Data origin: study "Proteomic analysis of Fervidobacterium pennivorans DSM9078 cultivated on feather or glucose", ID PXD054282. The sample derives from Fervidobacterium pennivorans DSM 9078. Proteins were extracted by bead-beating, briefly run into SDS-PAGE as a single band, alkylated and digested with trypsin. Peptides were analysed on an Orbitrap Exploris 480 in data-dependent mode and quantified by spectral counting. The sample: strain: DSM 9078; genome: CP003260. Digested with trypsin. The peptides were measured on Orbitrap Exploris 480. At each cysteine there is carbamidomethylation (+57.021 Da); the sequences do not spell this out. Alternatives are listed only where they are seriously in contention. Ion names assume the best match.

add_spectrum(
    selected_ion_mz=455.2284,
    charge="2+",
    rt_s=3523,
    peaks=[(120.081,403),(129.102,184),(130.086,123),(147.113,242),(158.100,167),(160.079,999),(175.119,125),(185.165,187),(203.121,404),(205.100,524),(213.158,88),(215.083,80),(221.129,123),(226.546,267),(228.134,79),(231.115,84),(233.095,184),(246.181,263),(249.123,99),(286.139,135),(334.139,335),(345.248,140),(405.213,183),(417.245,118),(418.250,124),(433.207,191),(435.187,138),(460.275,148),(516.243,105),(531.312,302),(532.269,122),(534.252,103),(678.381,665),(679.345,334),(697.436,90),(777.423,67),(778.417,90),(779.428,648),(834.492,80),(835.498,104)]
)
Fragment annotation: 120.081 -> immonium F, 175.119 -> y1, 203.121 -> a2, 231.115 -> b2, 417.245 -> y3, 532.269 -> y4, 679.345 -> y5, 778.417 -> y6
Matches: {"MVFDIER": "98%"}
PTMs: none
Backbone bonds with an ion: 5 of 6
Taxon: Fervidobacterium pennivorans
Neutral mass: 908.442 Da
Likely co-fragmented peptide: MTFADVVK, charge 2, m/z 455.74; its peaks: 147.113 -> y1, 233.095 -> b2, 246.181 -> y2, 345.248 -> y3, 460.275 -> y4, 531.312 -> y5, 678.381 -> y6, 779.428 -> y7